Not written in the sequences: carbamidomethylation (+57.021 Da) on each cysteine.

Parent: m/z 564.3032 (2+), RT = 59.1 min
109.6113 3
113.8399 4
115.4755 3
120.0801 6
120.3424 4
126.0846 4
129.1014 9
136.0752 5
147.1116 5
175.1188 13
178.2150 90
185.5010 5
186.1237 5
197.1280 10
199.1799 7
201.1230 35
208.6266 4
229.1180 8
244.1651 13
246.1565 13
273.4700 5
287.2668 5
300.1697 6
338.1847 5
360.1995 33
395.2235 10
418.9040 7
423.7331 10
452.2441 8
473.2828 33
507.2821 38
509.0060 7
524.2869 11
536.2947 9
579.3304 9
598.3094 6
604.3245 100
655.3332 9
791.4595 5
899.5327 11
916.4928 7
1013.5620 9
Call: [-17.0265]-QIGK[+114.0429]MLNAR
ID confidence: very high, 99%
Mods: cyclisation to pyroglutamate on the N-terminus and a diglycine remnant of ubiquitin on K4; Formula: C47H82N16O14S; Intensity explained: 42%; Cleavages seen: 7 of 8; Organism: Homo sapiens; Measured neutral mass: 1126.592 Da; Order not fixed by the main ion series: Q1-I2
Matched peaks: y1 175.1188 | a2 197.1280 | y2 246.1565 | internal GK[+114.0429] 300.1697 | y3 360.1995 | y6++ 423.7331 | y7++ 452.2441 | y4 473.2828 | b4 524.2869 | y5 604.3245 | b5 655.3332

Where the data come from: The specimen is from Homo sapiens. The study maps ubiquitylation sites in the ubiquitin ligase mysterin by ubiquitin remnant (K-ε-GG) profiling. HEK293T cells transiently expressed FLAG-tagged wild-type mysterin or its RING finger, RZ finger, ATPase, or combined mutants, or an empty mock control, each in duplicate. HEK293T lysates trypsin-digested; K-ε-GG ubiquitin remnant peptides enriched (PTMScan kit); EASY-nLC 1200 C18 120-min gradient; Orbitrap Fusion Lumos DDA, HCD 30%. Experimental condition: strain: HEK293T; material: cells; genotype: mysterin RING finger and ATPase mutant (H4014N/K2426A/K2775A) overexpression; extract: K-ε-GG ubiquitin remnant peptide enrichment. The proteins were cleaved with trypsin. Which instrument and fragmentation? Orbitrap Fusion Lumos and HCD.